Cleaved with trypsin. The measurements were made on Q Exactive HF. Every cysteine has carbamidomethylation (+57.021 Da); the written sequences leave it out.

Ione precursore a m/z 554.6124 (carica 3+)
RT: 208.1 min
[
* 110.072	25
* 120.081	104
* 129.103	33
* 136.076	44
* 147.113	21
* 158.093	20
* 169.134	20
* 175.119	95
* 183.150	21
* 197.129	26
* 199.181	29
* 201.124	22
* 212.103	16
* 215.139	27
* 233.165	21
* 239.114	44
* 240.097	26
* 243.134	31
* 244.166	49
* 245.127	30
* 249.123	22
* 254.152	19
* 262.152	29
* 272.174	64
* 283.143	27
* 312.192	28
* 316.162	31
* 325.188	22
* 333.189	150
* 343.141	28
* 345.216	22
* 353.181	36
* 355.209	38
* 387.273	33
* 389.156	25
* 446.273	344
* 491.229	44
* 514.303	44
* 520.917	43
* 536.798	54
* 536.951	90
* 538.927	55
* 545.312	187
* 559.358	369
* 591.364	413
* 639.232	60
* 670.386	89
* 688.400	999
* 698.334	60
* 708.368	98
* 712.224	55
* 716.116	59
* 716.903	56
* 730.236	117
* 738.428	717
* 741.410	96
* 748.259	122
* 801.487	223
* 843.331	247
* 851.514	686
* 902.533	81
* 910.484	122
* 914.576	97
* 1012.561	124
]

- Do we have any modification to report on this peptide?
  None.

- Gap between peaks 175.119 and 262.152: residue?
  With a residue mass of 87.032, serine (S) matches the gap of 87.033.

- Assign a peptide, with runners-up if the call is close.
  1. GAGTDEGCLIEILASR	0.99

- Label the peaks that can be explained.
  175.119 y1; 262.152 y2; 333.189 y3; 446.273 y4; 559.358 y5; 688.400 y6; 801.487 y7; 914.576 y8; 748.259 b8; 245.127 y2-NH3; 316.162 y3-NH3; 670.386 y6-H2O; 843.331 b9-H2O; 158.093 a3; 215.139 internal IE-CO; 243.134 internal IE
Further peaks fit a co-eluting peptide: QQLFGFLVR (2+), giving 387.273 y3; 591.364 y5; 738.428 y6; 851.514 y7